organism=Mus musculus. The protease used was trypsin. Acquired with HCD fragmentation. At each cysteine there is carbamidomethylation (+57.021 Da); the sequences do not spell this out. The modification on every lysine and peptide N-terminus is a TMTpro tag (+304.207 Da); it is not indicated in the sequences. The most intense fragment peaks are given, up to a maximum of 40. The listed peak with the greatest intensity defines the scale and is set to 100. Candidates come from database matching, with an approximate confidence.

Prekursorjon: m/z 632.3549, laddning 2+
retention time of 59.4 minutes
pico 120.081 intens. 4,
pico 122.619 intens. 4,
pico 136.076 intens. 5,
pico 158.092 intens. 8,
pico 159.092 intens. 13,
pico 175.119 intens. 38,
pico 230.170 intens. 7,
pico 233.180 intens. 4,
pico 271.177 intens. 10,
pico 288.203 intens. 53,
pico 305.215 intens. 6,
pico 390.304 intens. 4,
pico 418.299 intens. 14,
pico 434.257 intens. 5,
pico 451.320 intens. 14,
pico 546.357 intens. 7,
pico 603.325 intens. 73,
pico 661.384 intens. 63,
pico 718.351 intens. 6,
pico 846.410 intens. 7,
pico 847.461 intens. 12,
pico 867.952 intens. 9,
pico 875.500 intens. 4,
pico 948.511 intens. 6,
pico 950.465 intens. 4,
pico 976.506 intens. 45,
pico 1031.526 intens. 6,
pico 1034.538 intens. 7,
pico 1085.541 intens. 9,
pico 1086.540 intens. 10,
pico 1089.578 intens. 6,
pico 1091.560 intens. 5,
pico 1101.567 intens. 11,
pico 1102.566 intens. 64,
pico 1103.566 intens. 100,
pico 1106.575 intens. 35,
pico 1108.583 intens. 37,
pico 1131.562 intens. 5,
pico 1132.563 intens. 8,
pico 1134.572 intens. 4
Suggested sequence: LQDWELR
ID confidence: firm, 99%
Calculated monoisotopic mass: 1262.6944 Da | Matched intensity: 50% | Backbone bonds with an ion: 6 of 6 | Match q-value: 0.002 | Measured neutral mass: 1262.695 Da
Ions assigned:
y1 +R: 175.119
y2 +L: 288.203
y4 +WE: 603.325
y5 +D: 718.351
y6 +Q: 846.410
b1 +L: 418.299
b2 +Q: 546.357
b3 +D: 661.384
b4 +W: 847.461
b5 +E: 976.506
y1-NH3: 158.092
y2-NH3: 271.177
a1: 390.304
a5: 948.511
imm(W): 159.092
intact tag: 305.215